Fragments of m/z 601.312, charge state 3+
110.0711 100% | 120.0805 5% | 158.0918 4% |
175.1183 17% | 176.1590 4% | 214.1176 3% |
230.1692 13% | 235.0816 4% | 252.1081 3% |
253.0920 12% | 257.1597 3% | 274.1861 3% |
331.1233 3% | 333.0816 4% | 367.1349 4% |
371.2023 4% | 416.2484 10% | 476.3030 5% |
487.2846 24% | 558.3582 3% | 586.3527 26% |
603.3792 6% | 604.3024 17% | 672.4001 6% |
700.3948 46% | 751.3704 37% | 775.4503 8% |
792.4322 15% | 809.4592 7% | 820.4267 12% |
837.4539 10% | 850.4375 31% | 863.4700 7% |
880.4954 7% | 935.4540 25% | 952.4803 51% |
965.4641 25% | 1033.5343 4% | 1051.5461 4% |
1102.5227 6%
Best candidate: (tmt)-WAVNHDVFSENVR (0.99)
PTMs: a TMT 6/10/11-plex tag on the N-terminus
Chemical formula: C78[13C]4H121N22[15N]O23
Theoretical neutral mass: 1800.9110 Da
Matched intensity: 90%
Cleavages seen: 10 of 12
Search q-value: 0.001
From protein: AMP deaminase (NEMVEDRAFT_v1g188407, A7SD62)
Residues: 299-311
Organism: Nematostella vectensis
Neutral mass: 1800.914 Da
Stretches of unproven order: S9-N11
Ions assigned: 110.0711 -> immonium H; 120.0805 -> immonium F; 158.0918 -> y1-NH3; 175.1183 -> y1; 214.1176 -> int(VN); 230.1692 -> intact tag; 252.1081 -> int(NH); 253.0920 -> int(HD); 257.1597 -> y2-NH3; 274.1861 -> y2; 331.1233 -> int(SEN); 367.1349 -> int(NHD); 371.2023 -> y3-NH3; 416.2484 -> b1; 487.2846 -> b2; 558.3582 -> a3; 586.3527 -> b3; 604.3024 -> y5; 672.4001 -> a4; 700.3948 -> b4; 751.3704 -> y6; 809.4592 -> a5; 820.4267 -> b5-NH3; 837.4539 -> b5; 850.4375 -> y7; 935.4540 -> b6-NH3; 952.4803 -> b6; 965.4641 -> y8; 1033.5343 -> b7-H2O; 1051.5461 -> b7; 1102.5227 -> y9

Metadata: Source species: Nematostella vectensis. Sample details: material: decellularized mesoglea (extracellular matrix). Protein cleavage by trypsin. Instrument: Q Exactive.